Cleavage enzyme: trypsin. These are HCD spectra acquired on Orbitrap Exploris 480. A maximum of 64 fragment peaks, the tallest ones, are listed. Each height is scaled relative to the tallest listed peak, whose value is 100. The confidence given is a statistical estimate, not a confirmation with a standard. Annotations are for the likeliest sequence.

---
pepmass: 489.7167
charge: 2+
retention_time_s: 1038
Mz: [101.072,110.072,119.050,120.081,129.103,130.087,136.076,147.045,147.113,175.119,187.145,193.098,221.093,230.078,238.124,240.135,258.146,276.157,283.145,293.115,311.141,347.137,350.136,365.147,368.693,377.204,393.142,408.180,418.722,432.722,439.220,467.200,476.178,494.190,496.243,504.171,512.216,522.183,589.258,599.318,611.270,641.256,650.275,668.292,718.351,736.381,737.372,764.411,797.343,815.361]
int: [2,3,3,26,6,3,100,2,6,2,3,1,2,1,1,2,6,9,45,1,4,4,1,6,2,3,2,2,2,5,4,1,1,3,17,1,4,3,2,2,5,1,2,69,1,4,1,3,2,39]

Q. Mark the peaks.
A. 147.113 = y1; 276.157 = y2; 439.220 = y3; 496.243 = y4; 611.270 = y5; 668.292 = y6; 815.361 = y7; 408.180 = y7²⁺; 311.141 = b2; 129.103 = y1-H2O; 130.087 = y1-NH3; 258.146 = y2-H2O; 650.275 = y6-H2O; 797.343 = y7-H2O; 283.145 = a2; 193.098 = internal GY-CO; 221.093 = internal GY; 230.078 = internal GDG; 293.115 = internal YE; 350.136 = internal GYE; 393.142 = internal GDGY; 120.081 = imm(F); 136.076 = imm(Y)

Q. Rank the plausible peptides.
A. YFGDGYEK
Assignment confidence: almost certain
Lower-ranked matches: -

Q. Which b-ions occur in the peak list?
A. b2.

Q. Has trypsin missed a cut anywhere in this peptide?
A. No, none.